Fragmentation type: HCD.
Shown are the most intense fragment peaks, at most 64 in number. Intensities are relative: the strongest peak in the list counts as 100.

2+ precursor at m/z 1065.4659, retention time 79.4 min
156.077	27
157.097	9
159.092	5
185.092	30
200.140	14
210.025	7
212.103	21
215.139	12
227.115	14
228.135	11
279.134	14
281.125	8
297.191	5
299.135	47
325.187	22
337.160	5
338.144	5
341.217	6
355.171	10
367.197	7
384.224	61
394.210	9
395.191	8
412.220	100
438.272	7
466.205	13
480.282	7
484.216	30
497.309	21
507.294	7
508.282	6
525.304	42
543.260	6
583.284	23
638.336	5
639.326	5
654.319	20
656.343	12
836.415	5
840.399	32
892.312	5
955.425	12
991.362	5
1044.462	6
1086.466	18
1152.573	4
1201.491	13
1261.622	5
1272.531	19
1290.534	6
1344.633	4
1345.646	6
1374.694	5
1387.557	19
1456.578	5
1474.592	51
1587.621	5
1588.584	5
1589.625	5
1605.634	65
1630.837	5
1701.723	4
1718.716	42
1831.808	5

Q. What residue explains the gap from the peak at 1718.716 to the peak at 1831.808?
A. Gap 113.092: leucine or isoleucine (L/I), residue mass 113.084.

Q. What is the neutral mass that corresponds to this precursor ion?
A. The m/z less the proton mass (1.00728), all multiplied by 2, is 2128.917 Da.

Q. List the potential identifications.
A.
  SPNIIMSDADMDWAVEQAH 0.99

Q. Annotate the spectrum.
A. {"y(1)": 156.08, "y(2)": 227.12, "y(3)": 355.17, "y(4)": 484.22, "y(5)": 583.28, "y(6)": 654.32, "y(7)": 840.40, "y(8)": 955.43, "y(9)": 1086.47, "y(10)": 1201.49, "y(11)": 1272.53, "y(12)": 1387.56, "y(13)": 1474.59, "y(14)": 1605.63, "y(15)": 1718.72, "y(16)": 1831.81, "b(2)": 185.09, "b(3)": 299.14, "b(4)": 412.22, "b(5)": 525.30, "b(6)": 656.34, "b(10)": 1044.46, "b(12)": 1290.53, "y(3)-H2O": 337.16, "y(3)-NH3": 338.14, "y(4)-H2O": 466.21, "y(13)-H2O": 1456.58, "y(14)-H2O": 1587.62, "b(3)-H2O": 281.13, "b(4)-H2O": 394.21, "b(4)-NH3": 395.19, "b(5)-H2O": 507.29, "b(5)-NH3": 508.28, "b(6)-H2O": 638.34, "a(2)": 157.10, "a(4)": 384.22, "a(5)": 497.31, "int NI-CO": 200.14, "int PN": 212.10, "int NI": 228.14, "int PNI": 325.19, "int NII": 341.22, "int PNII": 438.27, "Imm-W": 159.09}

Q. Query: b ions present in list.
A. b2, b3, b4, b5, b6, b10 and b12.

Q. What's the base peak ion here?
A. m/z 412.220, ion b(4), the first 4 residues (SPNI), charge 1+.

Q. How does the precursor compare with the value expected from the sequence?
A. The calculated value is m/z 1065.4670, and the resulting error is -1.0 ppm.

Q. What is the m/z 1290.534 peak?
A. m/z 1290.534 represents b(12), namely the first 12 residues (SPNIIMSDADMD), charge 1+.